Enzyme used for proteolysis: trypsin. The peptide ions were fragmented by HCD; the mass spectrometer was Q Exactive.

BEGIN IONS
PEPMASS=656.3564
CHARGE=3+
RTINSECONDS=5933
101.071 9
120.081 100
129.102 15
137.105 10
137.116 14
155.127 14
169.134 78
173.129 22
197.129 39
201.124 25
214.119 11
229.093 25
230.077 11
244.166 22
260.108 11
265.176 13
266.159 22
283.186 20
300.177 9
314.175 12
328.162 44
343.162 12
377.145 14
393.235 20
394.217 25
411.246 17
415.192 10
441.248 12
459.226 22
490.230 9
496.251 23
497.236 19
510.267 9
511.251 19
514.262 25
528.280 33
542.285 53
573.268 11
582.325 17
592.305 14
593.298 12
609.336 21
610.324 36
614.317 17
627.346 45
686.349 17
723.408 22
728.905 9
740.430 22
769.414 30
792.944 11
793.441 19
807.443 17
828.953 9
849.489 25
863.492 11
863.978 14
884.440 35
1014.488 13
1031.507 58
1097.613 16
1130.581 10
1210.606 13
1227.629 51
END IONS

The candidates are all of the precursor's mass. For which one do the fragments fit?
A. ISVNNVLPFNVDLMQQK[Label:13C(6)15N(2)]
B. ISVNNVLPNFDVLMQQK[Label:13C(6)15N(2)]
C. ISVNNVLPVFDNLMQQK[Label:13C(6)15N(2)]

C, namely ISVNNVLPVFDNLMQQK[Label:13C(6)15N(2)]. Matched b and y ion counts: 11 for A, 11 for B and 14 for C.

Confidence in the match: 0.99
Fragment matches:
- y1+, 155.13
- y2+, 283.19
- y3+, 411.25
- y4+, 542.29
- y6+, 769.41
- y7+, 884.44
- y8+, 1031.51
- y9+, 1130.58
- y10+, 1227.63
- y10++, 614.32
- b2+, 201.12
- b5+, 528.28
- b6+, 627.35
- b7+, 740.43
- y1-H2O+, 137.12
- y2-H2O+, 265.18
- y2-NH3+, 266.16
- y3-H2O+, 393.24
- y3-NH3+, 394.22
- y8-NH3+, 1014.49
- y10-NH3+, 1210.61
- b5-H2O+, 510.27
- b5-NH3+, 511.25
- b6-H2O+, 609.34
- b6-NH3+, 610.32
- b7-NH3+, 723.41
- a2+, 173.13
- int PV-CO, 169.13
- int PV, 197.13
- int VN, 214.12
- int NN, 229.09
- int DN, 230.08
- int MQ, 260.11
- int VNN, 328.16
- int DNL, 343.16
- int FDN, 377.15
- int SVNN, 415.19
- int NNVL, 441.25
- int PVFD, 459.23
- int FDNL, 490.23
- int PVFDN, 573.27
- int PVFDNL, 686.35
- Imm-Q, 101.07
- Imm-F, 120.08